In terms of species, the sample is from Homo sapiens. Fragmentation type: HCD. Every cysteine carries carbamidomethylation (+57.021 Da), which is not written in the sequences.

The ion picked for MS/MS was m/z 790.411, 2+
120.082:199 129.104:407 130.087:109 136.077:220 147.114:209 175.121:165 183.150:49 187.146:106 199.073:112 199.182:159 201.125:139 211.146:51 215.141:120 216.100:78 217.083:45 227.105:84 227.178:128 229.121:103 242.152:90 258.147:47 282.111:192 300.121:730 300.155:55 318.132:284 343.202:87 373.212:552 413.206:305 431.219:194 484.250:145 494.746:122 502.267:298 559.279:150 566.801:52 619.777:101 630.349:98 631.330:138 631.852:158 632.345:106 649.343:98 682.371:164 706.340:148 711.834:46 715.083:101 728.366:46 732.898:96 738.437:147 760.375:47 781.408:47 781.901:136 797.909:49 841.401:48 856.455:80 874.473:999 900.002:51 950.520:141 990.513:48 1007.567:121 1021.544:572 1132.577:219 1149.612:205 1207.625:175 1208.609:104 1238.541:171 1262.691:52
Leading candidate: DTTLQFPFKEPEK
Estimated confidence: 99%
Modifications: none; Elemental formula: C73H110N16O23; Explained intensity: 72%; Bonds covered: 9 of 12; Species: Homo sapiens; Observed mass: 1578.807 Da
Annotated peaks:
120.082 199 imm. F
129.104 407 y1-H2O
130.087 109 y1-NH3
136.077 220 none
147.114 209 y1
175.121 165 none
183.150 49 none
187.146 106 int. TL-CO
199.073 112 b2-H2O
199.182 159 none
201.125 139 none
211.146 51 none
215.141 120 int. TL
216.100 78 none
217.083 45 b2
227.105 84 int. EP
227.178 128 none
229.121 103 none
242.152 90 int. LQ
258.147 47 y2-H2O
282.111 192 none
300.121 730 b3-H2O
300.155 55 none
318.132 284 b3
343.202 87 int. TLQ
373.212 552 y3
413.206 305 b4-H2O
431.219 194 b4
484.250 145 y4-H2O
494.746 122 none
502.267 298 y8-H2O++
559.279 150 b5
566.801 52 y9-NH3++
619.777 101 none
630.349 98 y5
631.330 138 none
631.852 158 y10++
632.345 106 none
649.343 98 none
682.371 164 y11++
706.340 148 b6
711.834 46 none
715.083 101 none
728.366 46 int. PFKEPE
732.898 96 y12++
738.437 147 none
760.375 47 none
781.408 47 precursor-H2O++
781.901 136 precursor-NH3++
797.909 49 none
841.401 48 none
856.455 80 y7-H2O
874.473 999 y7
900.002 51 none
950.520 141 none
990.513 48 none
1007.567 121 none
1021.544 572 y8
1132.577 219 y9-NH3
1149.612 205 y9
1207.625 175 b10
1208.609 104 none
1238.541 171 none
1262.691 52 y10